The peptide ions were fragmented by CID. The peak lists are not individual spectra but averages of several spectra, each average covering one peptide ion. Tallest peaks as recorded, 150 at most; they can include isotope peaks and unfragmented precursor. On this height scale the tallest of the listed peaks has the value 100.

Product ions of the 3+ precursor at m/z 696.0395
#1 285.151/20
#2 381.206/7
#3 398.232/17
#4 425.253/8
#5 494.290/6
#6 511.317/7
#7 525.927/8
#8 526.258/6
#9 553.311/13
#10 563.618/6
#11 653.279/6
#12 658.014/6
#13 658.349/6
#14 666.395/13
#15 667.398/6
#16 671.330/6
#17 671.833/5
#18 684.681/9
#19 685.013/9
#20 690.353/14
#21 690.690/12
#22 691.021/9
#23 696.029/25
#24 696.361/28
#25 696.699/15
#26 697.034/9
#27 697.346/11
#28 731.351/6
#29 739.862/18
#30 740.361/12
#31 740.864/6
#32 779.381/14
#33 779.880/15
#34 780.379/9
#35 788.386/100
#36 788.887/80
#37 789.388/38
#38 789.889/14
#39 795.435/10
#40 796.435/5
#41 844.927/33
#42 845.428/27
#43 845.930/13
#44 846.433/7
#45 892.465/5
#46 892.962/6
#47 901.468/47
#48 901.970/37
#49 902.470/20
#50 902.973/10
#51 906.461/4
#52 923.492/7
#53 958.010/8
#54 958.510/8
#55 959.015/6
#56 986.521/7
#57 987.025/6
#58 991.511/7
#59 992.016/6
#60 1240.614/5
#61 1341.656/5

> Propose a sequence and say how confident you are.
  NGLLLPHTTTDQELQHLR, secure

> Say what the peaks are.
285.151  b(3)
381.206  b(4)-NH3
398.232  b(4)
425.253  y(3)
494.290  b(5)-NH3
511.317  b(5)
553.311  y(4)
653.279  PHTTTD internal
658.014  y(17)^3
658.349  y(17)^3 13C
666.395  y(5)
667.398  y(5) 13C
671.330  y(11)^2
671.833  y(11)^2 13C
690.353  parent-NH3^3
690.690  parent-NH3^3 13C
691.021  parent-NH3^3 13C2
696.029  parent^3
696.361  parent^3 13C
696.699  parent^3 13C2
697.034  parent^3 13C3
731.351  y(12)-NH3^2
739.862  y(12)^2
740.361  y(12)^2 13C
740.864  y(12)^2 13C2
779.381  y(13)-H2O^2
779.880  y(13)-NH3^2
780.379  y(13)-NH3^2 13C
788.386  y(13)^2
788.887  y(13)^2 13C
789.388  y(13)^2 13C2
789.889  y(13)^2 13C3
795.435  y(6)
796.435  y(6) 13C
844.927  y(14)^2
845.428  y(14)^2 13C
845.930  y(14)^2 13C2
846.433  y(14)^2 13C3
892.465  y(15)-H2O^2
892.962  y(15)-NH3^2
901.468  y(15)^2
901.970  y(15)^2 13C
902.470  y(15)^2 13C2
902.973  y(15)^2 13C3
906.461  y(7)-NH3
923.492  y(7)
958.010  y(16)^2
958.510  y(16)^2 13C
959.015  y(16)^2 13C2
986.521  y(17)^2
987.025  y(17)^2 13C
1240.614  y(10)
1341.656  y(11)